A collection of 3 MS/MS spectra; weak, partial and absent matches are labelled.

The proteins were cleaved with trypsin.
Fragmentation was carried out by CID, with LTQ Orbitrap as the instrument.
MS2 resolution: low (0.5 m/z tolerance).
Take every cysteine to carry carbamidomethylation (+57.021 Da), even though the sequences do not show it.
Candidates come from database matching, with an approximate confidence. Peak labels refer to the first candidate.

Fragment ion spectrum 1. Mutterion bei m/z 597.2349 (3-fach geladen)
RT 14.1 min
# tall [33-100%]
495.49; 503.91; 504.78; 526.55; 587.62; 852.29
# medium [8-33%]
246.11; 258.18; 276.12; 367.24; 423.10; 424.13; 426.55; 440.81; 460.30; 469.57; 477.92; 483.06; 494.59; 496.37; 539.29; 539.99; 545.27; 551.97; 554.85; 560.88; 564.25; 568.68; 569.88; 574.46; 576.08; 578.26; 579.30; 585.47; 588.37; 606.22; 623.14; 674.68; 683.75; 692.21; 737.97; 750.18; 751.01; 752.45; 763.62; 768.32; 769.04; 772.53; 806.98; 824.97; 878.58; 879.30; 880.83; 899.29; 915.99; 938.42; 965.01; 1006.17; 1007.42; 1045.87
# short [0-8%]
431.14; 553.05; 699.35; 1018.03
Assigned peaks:
| m/z | ion |
|---|---|
| 246.11 | y2 |
| 426.55 | y7++ |
| 469.57 | b8++ |
| 483.06 | y8++ |
| 526.55 | y9++ |
| 545.27 | y5 |
| 578.26 | b5 |
| 623.14 | b10++ |
| 683.75 | y12++ |
| 692.21 | y6 |
| 852.29 | y7 |
| 938.42 | b8 |
Peptide matches: {"M[Dioxidation]EMPGCSLCM[Oxidation]GNQAR": "low, 45%", "MEM[Dioxidation]PGCSLCM[Oxidation]GNQAR": "low, 45%"}
Same sequence; the site is what is uncertain.

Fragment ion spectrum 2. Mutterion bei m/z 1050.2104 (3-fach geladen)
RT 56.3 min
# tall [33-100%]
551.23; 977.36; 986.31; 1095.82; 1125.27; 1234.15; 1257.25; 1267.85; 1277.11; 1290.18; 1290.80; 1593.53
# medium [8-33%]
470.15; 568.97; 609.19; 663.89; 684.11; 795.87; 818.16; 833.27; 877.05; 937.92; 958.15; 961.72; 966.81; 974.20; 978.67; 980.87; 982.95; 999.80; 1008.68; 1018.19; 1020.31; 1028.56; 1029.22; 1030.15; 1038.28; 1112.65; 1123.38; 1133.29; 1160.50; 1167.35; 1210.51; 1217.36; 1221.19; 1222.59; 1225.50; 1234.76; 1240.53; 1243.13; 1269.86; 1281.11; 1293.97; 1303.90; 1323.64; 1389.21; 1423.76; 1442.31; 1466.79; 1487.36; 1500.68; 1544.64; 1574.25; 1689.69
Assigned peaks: no assignments
Peptide matches: not identified

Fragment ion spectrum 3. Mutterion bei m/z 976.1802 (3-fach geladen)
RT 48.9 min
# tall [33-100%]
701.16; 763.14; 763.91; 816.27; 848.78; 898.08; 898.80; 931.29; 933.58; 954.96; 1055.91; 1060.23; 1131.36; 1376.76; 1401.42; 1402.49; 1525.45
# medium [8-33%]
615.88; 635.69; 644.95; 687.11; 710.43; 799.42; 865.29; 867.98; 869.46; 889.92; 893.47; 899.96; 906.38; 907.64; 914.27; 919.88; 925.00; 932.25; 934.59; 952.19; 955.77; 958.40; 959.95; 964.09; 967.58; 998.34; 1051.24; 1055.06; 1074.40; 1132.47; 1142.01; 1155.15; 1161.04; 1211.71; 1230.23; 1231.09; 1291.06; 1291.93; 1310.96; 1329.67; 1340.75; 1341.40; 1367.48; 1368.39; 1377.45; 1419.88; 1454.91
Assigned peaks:
| m/z | ion |
|---|---|
| 687.11 | y14++ |
| 701.16 | b6-NH3 |
| 893.47 | y26+++ |
| 898.08 | b17++ |
| 914.27 | b8-H2O or y9-NH3 |
| 925.00 | b18-H2O++ |
| 931.29 | y9 |
| 933.58 | b18++ |
| 998.34 | b19++ or y20++ |
| 1060.23 | y10 |
| 1131.36 | y11 |
| 1132.47 | y11 isotope |
Peptide matches: {"FTTRPDTLMGATYVAVAAEHHLAALAAK": "low, 40%", "WSFVPAKQGDVAQDGWVSVPIDFKIH": "very low, 20%"}
The fragments do not clearly separate these candidates.